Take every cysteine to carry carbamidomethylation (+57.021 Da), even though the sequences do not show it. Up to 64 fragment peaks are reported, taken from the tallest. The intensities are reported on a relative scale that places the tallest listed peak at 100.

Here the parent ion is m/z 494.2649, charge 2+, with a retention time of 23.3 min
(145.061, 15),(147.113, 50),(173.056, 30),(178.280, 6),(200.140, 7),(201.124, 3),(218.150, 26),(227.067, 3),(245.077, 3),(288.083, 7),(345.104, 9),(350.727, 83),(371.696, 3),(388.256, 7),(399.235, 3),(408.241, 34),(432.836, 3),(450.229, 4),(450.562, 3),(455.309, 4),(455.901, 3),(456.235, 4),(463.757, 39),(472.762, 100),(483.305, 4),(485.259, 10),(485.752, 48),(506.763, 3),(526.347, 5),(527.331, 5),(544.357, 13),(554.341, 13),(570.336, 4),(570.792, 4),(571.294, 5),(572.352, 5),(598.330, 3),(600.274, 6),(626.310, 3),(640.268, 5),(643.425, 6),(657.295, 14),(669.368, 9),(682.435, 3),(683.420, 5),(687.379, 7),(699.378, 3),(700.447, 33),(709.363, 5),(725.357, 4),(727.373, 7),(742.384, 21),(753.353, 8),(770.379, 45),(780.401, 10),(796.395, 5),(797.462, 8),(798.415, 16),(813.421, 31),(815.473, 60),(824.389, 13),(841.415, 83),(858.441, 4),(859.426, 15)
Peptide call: [+43.0058]-EDGVRGLAK
Posterior probability: 90%
Modifications: carbamylation on the N-terminus; Theoretical neutral mass: 986.5145 Da; Mass error: +0.7 ppm; Matched intensity: 69%; Cleavages seen: 8 of 8
Identified fragments:
- a1, 145.061
- y1, 147.113
- b1, 173.056
- y2-H2O, 200.140
- y2-NH3, 201.124
- y2, 218.150
- b2, 288.083
- b3, 345.104
- y7++, 350.727
- y4, 388.256
- y8-H2O++, 399.235
- y8++, 408.241
- parent-H2O++, 485.259
- parent-NH3++, 485.752
- y5-NH3, 527.331
- y5, 544.357
- b5, 600.274
- b6-NH3, 640.268
- y6, 643.425
- b6, 657.295
- y7-NH3, 683.420
- y7, 700.447
- a7, 742.384
- b7-NH3, 753.353
- b7, 770.379
- y8-H2O, 797.462
- a8, 813.421
- y8, 815.473
- b8-NH3, 824.389
- b8, 841.415

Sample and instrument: The study's record names Homo sapiens and Mus musculus. Sample details: genotype: JMJD5 wild type. The proteins underwent trypsin digestion. Note that the data were acquired on Orbitrap Fusion Lumos with HCD fragmentation.